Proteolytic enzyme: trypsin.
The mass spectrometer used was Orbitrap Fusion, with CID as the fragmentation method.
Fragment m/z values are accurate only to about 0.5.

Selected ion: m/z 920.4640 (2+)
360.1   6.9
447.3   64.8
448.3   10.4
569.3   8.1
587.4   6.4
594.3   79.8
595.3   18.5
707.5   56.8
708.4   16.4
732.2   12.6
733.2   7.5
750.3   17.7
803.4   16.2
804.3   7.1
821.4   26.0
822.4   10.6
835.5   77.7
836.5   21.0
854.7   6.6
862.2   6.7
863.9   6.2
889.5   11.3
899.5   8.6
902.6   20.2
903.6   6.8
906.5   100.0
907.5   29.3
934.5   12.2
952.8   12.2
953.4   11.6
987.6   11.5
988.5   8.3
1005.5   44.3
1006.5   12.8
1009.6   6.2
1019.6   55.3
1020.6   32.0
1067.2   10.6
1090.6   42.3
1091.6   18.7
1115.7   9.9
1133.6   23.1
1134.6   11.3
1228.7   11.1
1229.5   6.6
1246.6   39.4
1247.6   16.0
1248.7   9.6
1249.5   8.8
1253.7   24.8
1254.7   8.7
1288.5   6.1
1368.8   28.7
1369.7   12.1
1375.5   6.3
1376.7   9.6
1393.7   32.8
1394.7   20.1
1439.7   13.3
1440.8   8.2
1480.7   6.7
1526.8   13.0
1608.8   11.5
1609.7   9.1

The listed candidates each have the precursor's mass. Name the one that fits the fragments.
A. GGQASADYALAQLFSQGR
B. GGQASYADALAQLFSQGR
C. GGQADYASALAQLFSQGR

Chosen: A (GGQASADYALAQLFSQGR).

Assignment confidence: confident
Peak annotations: y3 +QGR 360.1; y4 +S 447.3; y5 +F 594.3; y6 +L 707.5; y7 +Q 835.5; y8 +A 906.5; y9 +L 1019.6; y10 +A 1090.6; y11 +Y 1253.7; y12 +D 1368.8; y13 +A 1439.7; y14 +S 1526.8; b7 587.4; b8 +Y 750.3; b9 +A 821.4; b10 +L 934.5; b11 +A 1005.5; b12 +Q 1133.6; b13 +L 1246.6; b14 +F 1393.7; b15 +S 1480.7; b16 +Q 1608.8; y8-NH3 889.5; b7-H2O 569.3; b9-H2O 803.4; b11-H2O 987.6; b13-H2O 1228.7; b14-NH3 1376.7; y4 isotope 448.3; y5 isotope 595.3; y6 isotope 708.4; b9 isotope 822.4; y7 isotope 836.5; y8 isotope 907.5; b11 isotope 1006.5; y9 isotope 1020.6; y10 isotope 1091.6; b12 isotope 1134.6; b13 isotope 1247.6; y11 isotope 1254.7; y12 isotope 1369.7; b14 isotope 1394.7; y13 isotope 1440.8; b16 isotope 1609.7